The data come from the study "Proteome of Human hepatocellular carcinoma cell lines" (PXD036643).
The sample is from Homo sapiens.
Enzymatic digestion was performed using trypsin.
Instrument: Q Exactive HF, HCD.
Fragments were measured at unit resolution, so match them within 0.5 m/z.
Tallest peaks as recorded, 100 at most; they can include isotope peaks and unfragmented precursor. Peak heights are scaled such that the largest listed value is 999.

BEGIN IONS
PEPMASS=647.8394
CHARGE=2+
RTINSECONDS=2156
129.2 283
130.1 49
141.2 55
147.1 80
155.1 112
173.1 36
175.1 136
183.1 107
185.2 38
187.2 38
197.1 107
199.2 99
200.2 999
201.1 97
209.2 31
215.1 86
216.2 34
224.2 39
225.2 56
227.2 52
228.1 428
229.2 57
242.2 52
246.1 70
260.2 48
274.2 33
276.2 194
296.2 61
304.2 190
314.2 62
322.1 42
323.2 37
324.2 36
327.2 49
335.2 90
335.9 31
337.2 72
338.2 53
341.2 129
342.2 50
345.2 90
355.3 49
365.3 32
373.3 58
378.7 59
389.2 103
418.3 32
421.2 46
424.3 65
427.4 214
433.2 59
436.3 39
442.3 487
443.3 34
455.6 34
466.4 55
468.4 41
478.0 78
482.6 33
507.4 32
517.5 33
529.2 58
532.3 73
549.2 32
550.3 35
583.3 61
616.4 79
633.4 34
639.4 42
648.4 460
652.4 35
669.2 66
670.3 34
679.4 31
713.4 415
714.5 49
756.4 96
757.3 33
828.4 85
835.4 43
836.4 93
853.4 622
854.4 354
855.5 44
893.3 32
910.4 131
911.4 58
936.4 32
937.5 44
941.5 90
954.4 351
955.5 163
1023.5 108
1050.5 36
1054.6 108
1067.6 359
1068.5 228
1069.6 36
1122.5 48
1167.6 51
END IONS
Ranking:
1. NIITPSHVEER	99%
Mods: none
Formula: C55H91N17O19
Monoisotopic mass: 1293.6677 Da
Precursor mass error: -2.7 ppm
Intensity explained: 52%
Bond coverage: 9 of 10
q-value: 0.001
Protein's organism: Homo sapiens
Labelled peaks: 175.1 -> y1, 200.2 -> a2, 228.1 -> b2, 304.2 -> y2, 335.2 -> y5^2, 341.2 -> b3, 378.7 -> y6^2, 424.3 -> b4-H2O, 427.4 -> y7^2, 433.2 -> y3, 442.3 -> b4, 443.3 -> b4 iso1, 532.3 -> y4, 652.4 -> y5-NH3, 669.2 -> y5, 670.3 -> y5 iso1, 756.4 -> y6, 757.3 -> y6 iso1, 835.4 -> y7-H2O, 836.4 -> y7-NH3, 853.4 -> y7, 854.4 -> y7 iso1, 936.4 -> y8-H2O, 937.5 -> y8-NH3, 954.4 -> y8, 955.5 -> y8 iso1, 1050.5 -> y9-NH3, 1067.6 -> y9, 1068.5 -> y9 iso1